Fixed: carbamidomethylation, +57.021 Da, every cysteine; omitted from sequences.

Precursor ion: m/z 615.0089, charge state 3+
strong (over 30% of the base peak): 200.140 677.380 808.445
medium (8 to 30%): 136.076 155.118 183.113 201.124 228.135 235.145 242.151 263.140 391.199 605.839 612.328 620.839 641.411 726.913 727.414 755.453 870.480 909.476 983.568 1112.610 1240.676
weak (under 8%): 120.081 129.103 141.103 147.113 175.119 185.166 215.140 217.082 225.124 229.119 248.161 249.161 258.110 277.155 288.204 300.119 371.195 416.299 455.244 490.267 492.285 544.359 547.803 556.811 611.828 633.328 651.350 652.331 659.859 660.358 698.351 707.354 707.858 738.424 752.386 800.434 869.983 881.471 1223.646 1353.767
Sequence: NIYVLQELDNPGAKRI
How sure: 99%
Next best: none close
Modified residues: none
Formula: C82H135N23O25
Calculated monoisotopic mass: 1841.9999 Da
Intensity explained: 77%
Backbone bonds with an ion: 12 of 15
Protein: X-ray repair cross-complementing protein 6 (XRCC6, P12956)
Organism: Homo sapiens
Peak labels:
136.076 Y immonium
200.140 a2
201.124 int LD-28
228.135 b2
229.119 int LD
235.145 int YV-28
242.151 int LQ
249.161 int IY-28
258.110 int QE
263.140 int YV
277.155 int IY
288.204 y2
371.195 int LQE
391.199 b3
416.299 y3
490.267 b4
492.285 y9(2+)
544.359 y5
547.803 y10-18(2+)
556.811 y10(2+)
611.828 y11-18(2+)
612.328 y11-17(2+)
620.839 y11(2+)
641.411 y6
677.380 y12(2+)
726.913 y13(2+)
727.414 y13(2+) iso1
738.424 y7-17
755.453 y7
808.445 y14(2+)
870.480 y8
983.568 y9
1112.610 y10
1223.646 y11-17
1240.676 y11

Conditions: Biological source: Homo sapiens. Fragmentation was carried out by HCD.